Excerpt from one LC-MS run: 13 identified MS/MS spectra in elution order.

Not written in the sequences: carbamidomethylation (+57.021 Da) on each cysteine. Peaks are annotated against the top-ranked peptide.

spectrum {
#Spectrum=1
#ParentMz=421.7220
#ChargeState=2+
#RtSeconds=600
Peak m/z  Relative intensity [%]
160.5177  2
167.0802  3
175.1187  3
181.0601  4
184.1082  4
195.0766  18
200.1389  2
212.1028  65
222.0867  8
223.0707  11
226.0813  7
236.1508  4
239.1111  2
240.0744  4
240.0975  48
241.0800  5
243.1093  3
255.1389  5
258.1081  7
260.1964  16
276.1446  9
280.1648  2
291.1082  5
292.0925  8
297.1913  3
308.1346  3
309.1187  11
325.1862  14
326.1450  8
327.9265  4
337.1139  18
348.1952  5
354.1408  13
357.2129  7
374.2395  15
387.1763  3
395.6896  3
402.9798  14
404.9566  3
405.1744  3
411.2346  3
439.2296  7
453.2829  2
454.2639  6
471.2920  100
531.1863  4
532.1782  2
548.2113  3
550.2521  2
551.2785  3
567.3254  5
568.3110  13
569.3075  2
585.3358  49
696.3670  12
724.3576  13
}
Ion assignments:
y2 260.1964
y3 374.2395
y4 471.2920
y4^2+ 236.1508
y5 585.3358
b2 258.1081
y3-NH3 357.2129
y4-H2O 453.2829
y4-NH3 454.2639
y5-NH3 568.3110
y6-NH3 696.3670
b2-H2O 240.0975
b2-NH3 241.0800
b3-H2O 354.1408
internal NP-CO 184.1082
internal NP 212.1028
internal QN 243.1093
internal PNI 325.1862
internal NPN 326.1450
internal NPNI 439.2296
Top hit: EQNPNIK
Confidence: 0.98
Alternatives: none in contention
Bonds covered: 4 of 6

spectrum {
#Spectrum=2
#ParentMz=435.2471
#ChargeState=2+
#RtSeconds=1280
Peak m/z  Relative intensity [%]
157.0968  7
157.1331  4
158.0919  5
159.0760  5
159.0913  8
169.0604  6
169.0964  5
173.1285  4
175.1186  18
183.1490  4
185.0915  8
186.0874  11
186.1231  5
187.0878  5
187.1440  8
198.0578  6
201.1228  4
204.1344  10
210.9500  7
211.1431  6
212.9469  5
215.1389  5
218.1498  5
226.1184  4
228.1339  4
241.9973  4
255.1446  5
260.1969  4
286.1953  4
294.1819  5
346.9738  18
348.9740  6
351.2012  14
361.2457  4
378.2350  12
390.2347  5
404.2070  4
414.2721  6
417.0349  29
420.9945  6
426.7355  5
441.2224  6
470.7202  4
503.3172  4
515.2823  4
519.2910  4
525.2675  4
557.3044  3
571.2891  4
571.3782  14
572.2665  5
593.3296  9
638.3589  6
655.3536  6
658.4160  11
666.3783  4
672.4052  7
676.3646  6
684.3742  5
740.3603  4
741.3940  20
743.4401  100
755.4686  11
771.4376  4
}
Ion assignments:
y2 204.1344
y3 351.2012
y5 571.2891
y6 684.3742
y7 741.3940
b2 186.1231
b5 519.2910
b2-NH3 169.0964
precursor-NH3^2+ 426.7355
Top hit: KGLGYFGK
Confidence: 0.90
Alternatives: none in contention
Bonds covered: 5 of 7
Protein: ATP synthase subunit a, chloroplastic (atpI, Q3C1H1)

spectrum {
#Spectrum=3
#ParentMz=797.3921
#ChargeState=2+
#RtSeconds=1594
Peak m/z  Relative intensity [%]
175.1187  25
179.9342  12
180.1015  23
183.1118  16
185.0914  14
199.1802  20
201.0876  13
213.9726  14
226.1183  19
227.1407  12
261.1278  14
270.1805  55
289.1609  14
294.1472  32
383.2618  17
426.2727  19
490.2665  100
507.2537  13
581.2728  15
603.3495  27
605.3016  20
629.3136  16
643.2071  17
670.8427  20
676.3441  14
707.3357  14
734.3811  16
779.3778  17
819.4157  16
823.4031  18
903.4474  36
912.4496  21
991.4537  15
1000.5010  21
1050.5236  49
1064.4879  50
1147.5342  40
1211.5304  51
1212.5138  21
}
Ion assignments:
y2 294.1472
y4 490.2665
y5 603.3495
y10 1064.4879
y11 1211.5304
b3 270.1805
b4 383.2618
y4-CH4SO 426.2727
Top hit: VGIIM[Oxidation]GSDSDLPVM[Oxidation]K
Confidence: 0.90
Alternatives: none in contention
Bonds covered: 6 of 14

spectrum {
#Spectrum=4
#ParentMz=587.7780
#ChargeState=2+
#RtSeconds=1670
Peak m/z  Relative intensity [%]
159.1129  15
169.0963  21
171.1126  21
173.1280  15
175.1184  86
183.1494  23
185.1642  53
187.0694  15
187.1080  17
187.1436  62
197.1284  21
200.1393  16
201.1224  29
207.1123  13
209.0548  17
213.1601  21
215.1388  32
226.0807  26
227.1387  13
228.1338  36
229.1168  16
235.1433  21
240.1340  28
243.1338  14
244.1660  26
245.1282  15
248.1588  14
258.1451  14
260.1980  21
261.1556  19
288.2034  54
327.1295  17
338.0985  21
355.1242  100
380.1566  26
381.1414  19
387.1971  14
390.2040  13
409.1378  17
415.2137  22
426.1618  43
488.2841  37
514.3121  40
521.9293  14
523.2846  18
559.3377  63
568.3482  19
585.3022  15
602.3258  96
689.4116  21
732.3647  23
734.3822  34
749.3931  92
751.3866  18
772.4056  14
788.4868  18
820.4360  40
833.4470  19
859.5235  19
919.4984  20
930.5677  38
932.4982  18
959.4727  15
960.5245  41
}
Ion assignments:
y1 175.1184
y2 288.2034
y4 488.2841
y5 602.3258
y6 749.3931
y7 820.4360
b2 226.0807
b3 355.1242
b4 426.1618
y5-NH3 585.3022
y6-NH3 732.3647
b2-NH3 209.0548
b3-NH3 338.0985
b4-NH3 409.1378
a3 327.1295
Top hit: [Gln->pyro-Glu]-QNEAFNAELR
Confidence: 0.99
Alternatives: none in contention
Bonds covered: 7 of 9

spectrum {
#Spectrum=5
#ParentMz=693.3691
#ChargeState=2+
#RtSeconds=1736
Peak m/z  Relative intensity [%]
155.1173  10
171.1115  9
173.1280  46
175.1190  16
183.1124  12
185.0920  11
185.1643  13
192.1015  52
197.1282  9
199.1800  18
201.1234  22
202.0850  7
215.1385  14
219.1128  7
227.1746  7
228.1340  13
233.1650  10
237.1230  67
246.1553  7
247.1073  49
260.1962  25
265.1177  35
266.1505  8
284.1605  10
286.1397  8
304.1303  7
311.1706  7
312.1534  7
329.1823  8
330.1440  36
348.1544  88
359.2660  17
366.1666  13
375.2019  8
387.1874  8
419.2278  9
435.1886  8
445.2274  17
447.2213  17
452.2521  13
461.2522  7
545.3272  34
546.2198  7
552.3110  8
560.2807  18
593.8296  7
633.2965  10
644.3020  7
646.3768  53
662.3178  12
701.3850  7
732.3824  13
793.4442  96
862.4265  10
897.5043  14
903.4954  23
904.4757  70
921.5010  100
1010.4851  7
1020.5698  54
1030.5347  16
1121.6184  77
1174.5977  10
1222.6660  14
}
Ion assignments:
y2 260.1962
y3 359.2660
y5 545.3272
y6 646.3768
y7 793.4442
y8 921.5010
y8^2+ 461.2522
y9 1020.5698
y10 1121.6184
y11 1222.6660
b2 265.1177
b3 366.1666
y8-H2O 903.4954
y8-NH3 904.4757
y8-H2O^2+ 452.2521
y10-H2O^2+ 552.3110
b2-H2O 247.1073
b3-H2O 348.1544
b4-H2O 447.2213
a2 237.1230
internal TV-CO 173.1280
internal TV-H2O 183.1124
internal TV 201.1234
internal VQ 228.1340
internal GEV 286.1397
internal TVQ-H2O 311.1706
internal TVQ 329.1823
internal VQF 375.2019
internal TGEV 387.1874
internal FTGE 435.1886
Top hit: YTTVQFTGEVLK
Confidence: 0.99
Alternatives: none in contention
Bonds covered: 9 of 11

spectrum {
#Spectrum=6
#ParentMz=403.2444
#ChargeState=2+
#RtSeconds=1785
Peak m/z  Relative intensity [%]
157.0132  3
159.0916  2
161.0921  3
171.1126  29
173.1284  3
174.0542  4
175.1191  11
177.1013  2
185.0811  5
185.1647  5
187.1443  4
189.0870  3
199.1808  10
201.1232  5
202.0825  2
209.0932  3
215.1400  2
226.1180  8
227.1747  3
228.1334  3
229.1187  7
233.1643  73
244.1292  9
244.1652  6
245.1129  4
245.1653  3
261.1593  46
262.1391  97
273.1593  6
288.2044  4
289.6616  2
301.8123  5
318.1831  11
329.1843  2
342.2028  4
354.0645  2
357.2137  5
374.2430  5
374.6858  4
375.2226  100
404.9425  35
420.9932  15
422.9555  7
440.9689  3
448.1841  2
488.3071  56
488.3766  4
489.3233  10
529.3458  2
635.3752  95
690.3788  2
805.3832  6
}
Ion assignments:
y2 262.1391
y3 375.2226
y4 488.3071
y5 635.3752
b2 171.1126
b3 318.1831
y2-H2O 244.1292
y2-NH3 245.1129
y3-H2O 357.2137
internal II-CO 199.1808
internal ID-CO 201.1232
internal II 227.1747
internal ID 229.1187
internal LF-CO 233.1643
internal LF 261.1593
internal IID 342.2028
internal LFI 374.2430
Top hit: GLFIIDK
Confidence: 0.90
Alternatives: none in contention
Bonds covered: 4 of 6

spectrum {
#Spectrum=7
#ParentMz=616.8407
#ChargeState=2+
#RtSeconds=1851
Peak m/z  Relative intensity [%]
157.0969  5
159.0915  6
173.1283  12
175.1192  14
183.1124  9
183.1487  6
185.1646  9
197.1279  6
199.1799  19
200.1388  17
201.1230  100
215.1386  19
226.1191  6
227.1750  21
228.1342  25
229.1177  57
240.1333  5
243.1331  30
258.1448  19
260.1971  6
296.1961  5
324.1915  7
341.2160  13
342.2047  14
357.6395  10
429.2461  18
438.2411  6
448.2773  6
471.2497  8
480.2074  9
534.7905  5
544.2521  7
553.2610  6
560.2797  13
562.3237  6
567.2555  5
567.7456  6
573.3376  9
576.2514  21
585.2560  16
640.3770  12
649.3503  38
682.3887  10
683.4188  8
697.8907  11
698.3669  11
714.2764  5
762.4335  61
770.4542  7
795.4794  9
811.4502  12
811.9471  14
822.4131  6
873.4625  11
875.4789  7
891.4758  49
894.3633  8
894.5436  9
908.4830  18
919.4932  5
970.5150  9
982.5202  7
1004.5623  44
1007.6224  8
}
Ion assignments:
y2 260.1971
y4 448.2773
y5 562.3237
y6 649.3503
y7 762.4335
y8 891.4758
y9 1004.5623
b2 229.1177
b3 342.2047
b4 471.2497
y8-H2O 873.4625
b3-H2O 324.1915
a2 201.1230
internal IL-CO 199.1799
internal LE-CO 215.1386
internal IL 227.1750
internal LE 243.1331
Top hit: DILEISNTSLK
Confidence: 0.99
Alternatives: none in contention
Bonds covered: 7 of 10

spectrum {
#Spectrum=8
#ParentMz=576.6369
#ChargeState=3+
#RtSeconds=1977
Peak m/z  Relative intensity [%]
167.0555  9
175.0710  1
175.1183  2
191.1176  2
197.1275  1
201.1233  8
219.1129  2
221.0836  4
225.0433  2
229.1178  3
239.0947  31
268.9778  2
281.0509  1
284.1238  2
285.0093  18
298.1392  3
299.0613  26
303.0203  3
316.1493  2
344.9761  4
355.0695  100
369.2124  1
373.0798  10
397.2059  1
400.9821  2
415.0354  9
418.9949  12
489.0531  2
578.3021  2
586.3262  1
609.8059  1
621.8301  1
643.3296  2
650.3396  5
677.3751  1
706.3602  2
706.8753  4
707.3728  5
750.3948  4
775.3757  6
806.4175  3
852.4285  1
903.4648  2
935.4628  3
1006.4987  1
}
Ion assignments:
y1 175.1183
y7 775.3757
y8 903.4648
y11^2+ 621.8301
y12^2+ 650.3396
y13^2+ 706.8753
b3 316.1493
b3-H2O 298.1392
a2 175.0710
y13^2+ 13C 707.3728
Top hit: DSLLGPEIKPVDAMSR
Confidence: 0.85
Alternatives: none in contention
Bonds covered: 6 of 15

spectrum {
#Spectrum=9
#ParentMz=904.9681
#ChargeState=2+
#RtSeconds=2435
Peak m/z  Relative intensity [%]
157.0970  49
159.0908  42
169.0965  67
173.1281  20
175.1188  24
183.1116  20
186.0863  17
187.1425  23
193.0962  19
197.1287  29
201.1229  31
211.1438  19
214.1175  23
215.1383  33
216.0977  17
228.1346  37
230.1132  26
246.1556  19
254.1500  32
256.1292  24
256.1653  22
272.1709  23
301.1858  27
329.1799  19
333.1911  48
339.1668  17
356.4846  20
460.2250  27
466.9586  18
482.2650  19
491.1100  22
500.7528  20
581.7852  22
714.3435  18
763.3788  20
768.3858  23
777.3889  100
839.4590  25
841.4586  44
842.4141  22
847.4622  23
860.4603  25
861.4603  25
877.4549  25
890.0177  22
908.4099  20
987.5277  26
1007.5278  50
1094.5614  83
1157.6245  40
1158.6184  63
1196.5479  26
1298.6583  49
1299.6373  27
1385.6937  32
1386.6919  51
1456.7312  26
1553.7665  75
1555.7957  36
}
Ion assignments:
y2 333.1911
y7 860.4603
y8 1007.5278
y9 1094.5614
y11 1298.6583
y12 1385.6937
y13 1456.7312
y14 1553.7665
y14^2+ 777.3889
b2 157.0970
b3 256.1653
y14-H2O^2+ 768.3858
internal ASG 216.0977
internal PAS 256.1292
imm W 159.0908
y7 13C 861.4603
y12 13C 1386.6919
Top hit: GVVPASGFSFSAQQIWK
Confidence: 0.99
Alternatives: none in contention
Bonds covered: 9 of 16

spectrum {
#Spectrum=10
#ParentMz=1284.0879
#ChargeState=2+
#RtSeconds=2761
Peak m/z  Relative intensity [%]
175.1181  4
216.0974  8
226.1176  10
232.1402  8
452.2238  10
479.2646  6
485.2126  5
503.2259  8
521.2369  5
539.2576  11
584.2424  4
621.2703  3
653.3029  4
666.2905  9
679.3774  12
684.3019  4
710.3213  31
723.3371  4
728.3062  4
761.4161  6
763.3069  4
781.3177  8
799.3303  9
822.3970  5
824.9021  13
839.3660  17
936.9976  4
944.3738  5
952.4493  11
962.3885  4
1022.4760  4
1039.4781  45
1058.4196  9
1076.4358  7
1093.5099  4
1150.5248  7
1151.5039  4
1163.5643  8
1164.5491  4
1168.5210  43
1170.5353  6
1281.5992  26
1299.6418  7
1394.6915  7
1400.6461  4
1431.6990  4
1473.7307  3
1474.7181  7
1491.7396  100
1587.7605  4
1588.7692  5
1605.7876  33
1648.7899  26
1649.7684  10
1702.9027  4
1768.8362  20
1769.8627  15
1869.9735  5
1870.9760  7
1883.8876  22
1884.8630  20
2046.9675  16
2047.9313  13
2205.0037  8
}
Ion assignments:
y1 175.1181
y2 232.1402
y4 452.2238
y5 539.2576
y6 653.3029
y7 710.3213
y8 839.3660
y9 952.4493
y10 1039.4781
y11 1168.5210
y12 1281.5992
y13 1394.6915
y14 1491.7396
y15 1605.7876
y16 1768.8362
y17 1883.8876
y18 2046.9675
y20 2205.0037
b3 216.0974
b6 521.2369
b7 684.3019
b8 799.3303
b9 962.3885
b10 1076.4358
y11-H2O 1150.5248
y11-NH3 1151.5039
y14-H2O 1473.7307
y14-NH3 1474.7181
y15-H2O 1587.7605
y15-NH3 1588.7692
b6-H2O 503.2259
b7-H2O 666.2905
b8-H2O 781.3177
b9-H2O 944.3738
b10-H2O 1058.4196
Top hit: SGAFGTYDYNPLLESLEGNSGYGR
Confidence: 0.99
Alternatives: none in contention
Bonds covered: 19 of 23

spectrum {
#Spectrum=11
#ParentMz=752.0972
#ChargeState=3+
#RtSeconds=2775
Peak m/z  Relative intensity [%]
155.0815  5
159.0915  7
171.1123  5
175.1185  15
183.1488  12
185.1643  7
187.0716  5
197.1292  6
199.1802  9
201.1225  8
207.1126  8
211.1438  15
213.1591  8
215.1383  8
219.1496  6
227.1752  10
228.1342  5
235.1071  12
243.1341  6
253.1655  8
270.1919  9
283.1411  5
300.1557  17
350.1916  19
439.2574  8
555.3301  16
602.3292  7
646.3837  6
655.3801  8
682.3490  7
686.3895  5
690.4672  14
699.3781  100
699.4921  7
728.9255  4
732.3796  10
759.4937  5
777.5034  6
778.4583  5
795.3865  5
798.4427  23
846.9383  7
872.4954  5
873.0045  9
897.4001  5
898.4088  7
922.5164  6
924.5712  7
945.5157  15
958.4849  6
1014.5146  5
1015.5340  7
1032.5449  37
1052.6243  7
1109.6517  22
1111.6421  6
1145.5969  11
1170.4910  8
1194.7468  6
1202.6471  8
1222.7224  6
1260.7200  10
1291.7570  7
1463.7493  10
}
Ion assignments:
y1 175.1185
y5 602.3292
y6 699.3781
y6^2+ 350.1916
y7 798.4427
y8 945.5157
y9 1032.5449
y11 1202.6471
b2 270.1919
b6 690.4672
b7 777.5034
b8 924.5712
b9 1052.6243
b10 1109.6517
b10^2+ 555.3301
b11 1222.7224
b12^2+ 655.3801
b13^2+ 728.9255
b14^2+ 778.4583
y6-NH3 682.3490
y9-NH3 1015.5340
b2-NH3 253.1655
b7-H2O 759.4937
b12-H2O 1291.7570
b12-H2O^2+ 646.3837
internal PG 155.0815
internal GI 171.1123
internal PL-CO 183.1488
internal VP 197.1292
internal LI-CO 199.1802
internal IS 201.1225
internal SF-CO 207.1126
internal PL 211.1438
internal IE-CO 215.1383
internal LI 227.1752
internal SF 235.1071
internal IE 243.1341
internal PGQ 283.1411
internal PLISFQ 686.3895
Top hit: IRPPLISFQGISFVPGQIER
Confidence: 0.99
Alternatives: none in contention
Bonds covered: 12 of 19

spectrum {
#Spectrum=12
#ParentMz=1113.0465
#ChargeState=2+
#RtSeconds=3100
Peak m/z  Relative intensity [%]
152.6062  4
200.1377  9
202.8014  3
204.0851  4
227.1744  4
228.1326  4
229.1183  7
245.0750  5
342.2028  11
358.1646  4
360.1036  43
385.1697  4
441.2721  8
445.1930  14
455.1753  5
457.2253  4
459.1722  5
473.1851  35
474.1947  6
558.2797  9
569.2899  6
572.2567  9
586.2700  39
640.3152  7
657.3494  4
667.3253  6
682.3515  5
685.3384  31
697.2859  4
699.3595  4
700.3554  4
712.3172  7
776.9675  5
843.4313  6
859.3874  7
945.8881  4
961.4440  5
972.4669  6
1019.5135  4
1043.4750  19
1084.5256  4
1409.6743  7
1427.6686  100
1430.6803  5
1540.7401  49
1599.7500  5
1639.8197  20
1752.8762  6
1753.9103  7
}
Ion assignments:
y6 712.3172
y7 859.3874
y8 972.4669
y13 1427.6686
y14 1540.7401
y15 1639.8197
y16 1752.8762
b2 245.0750
b3 360.1036
b4 473.1851
b5 586.2700
b6 685.3384
y13-H2O 1409.6743
b4-H2O 455.1753
b6-H2O 667.3253
a4 445.1930
a5 558.2797
internal LL 227.1744
internal DL 229.1183
internal DLL 342.2028
internal PTDA 385.1697
internal DLLV 441.2721
internal PTDAAL 569.2899
Top hit: DEDLLVLPTDAALFEDSSFK
Confidence: 0.90
Alternatives: none in contention
Bonds covered: 9 of 19

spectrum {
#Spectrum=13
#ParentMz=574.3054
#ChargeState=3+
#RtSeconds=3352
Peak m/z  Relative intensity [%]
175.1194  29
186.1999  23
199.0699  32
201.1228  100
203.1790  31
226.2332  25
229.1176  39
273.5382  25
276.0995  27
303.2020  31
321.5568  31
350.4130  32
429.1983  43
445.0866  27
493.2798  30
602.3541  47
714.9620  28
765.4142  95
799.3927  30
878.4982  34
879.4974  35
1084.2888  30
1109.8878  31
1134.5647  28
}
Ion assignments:
y3 303.2020
y6 602.3541
y7 765.4142
y8 878.4982
b2 229.1176
b4 429.1983
a2 201.1228
y8 13C 879.4974
Top hit: DLEAVESVLYDIAGVK
Confidence: 0.90
Alternatives: none in contention
Bonds covered: 6 of 15

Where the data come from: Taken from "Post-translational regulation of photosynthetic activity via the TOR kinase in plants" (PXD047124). Sampled organism(s): Nicotiana benthamiana. The study asks how TOR kinase regulates the chloroplast ppGpp synthase RSH3. Proteomic runs in Nicotiana benthamiana leaves test proximity labelling of proteins by TurboID-LST8 against a TurboID-YFP control (with or without co-expressed RSH3-GFP, 30 min or 2 h biotin). They also map phosphosites on immunoprecipitated RSH3 N-terminal region-GFP after TOR inhibition with AZD-8055 or a mock control. Recorded for this sample: material: leaf; treatment: biotin labelling; time: 30 min; extract: streptavidin enrichment of biotinylated proteins. Proteolysis: trypsin. Mass spectrometer: Q Exactive. Fragmentation method: HCD.